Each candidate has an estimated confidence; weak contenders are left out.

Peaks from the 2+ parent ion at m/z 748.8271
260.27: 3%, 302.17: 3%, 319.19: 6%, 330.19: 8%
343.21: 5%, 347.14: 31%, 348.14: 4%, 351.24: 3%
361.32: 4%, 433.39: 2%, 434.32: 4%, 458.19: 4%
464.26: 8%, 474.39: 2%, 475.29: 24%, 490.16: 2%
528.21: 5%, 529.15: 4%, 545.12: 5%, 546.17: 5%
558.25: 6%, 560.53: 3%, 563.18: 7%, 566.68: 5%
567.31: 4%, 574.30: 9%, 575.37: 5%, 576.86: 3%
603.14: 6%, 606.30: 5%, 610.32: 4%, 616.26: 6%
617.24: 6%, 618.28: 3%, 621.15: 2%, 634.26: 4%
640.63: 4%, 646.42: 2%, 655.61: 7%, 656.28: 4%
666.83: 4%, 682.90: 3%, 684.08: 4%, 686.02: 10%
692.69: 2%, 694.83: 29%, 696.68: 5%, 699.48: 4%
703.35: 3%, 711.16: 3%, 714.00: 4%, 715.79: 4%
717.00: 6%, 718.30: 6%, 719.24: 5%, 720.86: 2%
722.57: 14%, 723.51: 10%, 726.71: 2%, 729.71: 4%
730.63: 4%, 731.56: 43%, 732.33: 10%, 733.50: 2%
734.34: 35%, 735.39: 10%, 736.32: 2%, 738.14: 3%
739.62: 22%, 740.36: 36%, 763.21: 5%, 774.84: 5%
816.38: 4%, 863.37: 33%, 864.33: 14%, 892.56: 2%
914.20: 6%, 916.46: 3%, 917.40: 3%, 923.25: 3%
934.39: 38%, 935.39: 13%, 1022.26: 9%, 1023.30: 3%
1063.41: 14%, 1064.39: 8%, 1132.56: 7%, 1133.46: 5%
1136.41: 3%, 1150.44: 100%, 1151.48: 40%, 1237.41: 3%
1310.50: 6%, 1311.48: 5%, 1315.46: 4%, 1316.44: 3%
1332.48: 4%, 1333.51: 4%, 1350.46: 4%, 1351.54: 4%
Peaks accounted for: y2 +IK at 260.27 | y3 +T at 361.32 | y4 +N at 475.29 | y5 +V at 574.30 | y6 +C[Carbamidomethyl] at 734.34 | y7 +E at 863.37 | y8 +A at 934.39 | y9 +E at 1063.41 | y10 +S at 1150.44 | y11 +C[Carbamidomethyl] at 1310.50 | b2 +WC[Carbamidomethyl] at 347.14 | b4 +SE at 563.18 | b5 +A at 634.26 | b6 +E at 763.21 | b7 +C[Carbamidomethyl] at 923.25 | b8 +V at 1022.26 | b9 +N at 1136.41 | b10 +T at 1237.41 | b11 +I at 1350.46 | y3-18 at 343.21 | y4-17 at 458.19 | y8-18 at 916.46 | y8-17 at 917.40 | y10-18 at 1132.56 | b4-18 at 545.12 | b5-18 at 616.26 | b11-18 at 1332.48 | b11-17 at 1333.51 | prec-18(2+) at 739.62 | y6+i at 735.39 | y7+i at 864.33 | y8+i at 935.39 | b8+i at 1023.30 | y9+i at 1064.39 | y10+i at 1151.48 | y11+i at 1311.48 | b11+i at 1351.54
Top candidate: WC[Carbamidomethyl]SEAEC[Carbamidomethyl]VNTIK
Confidence in the match: firm, 99%
Modified residues: carbamidomethylation on C2 and carbamidomethylation on C7
Observed mass: 1495.640 Da

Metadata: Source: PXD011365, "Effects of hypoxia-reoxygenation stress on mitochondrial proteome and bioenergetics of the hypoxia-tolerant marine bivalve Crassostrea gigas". Sample: Magallana gigas. Sample details: material: gill mitochondria; extract: phosphoprotein-enriched mitochondrial proteins. Enzyme: trypsin. Fragments were measured at unit resolution, so match them within 0.5 m/z.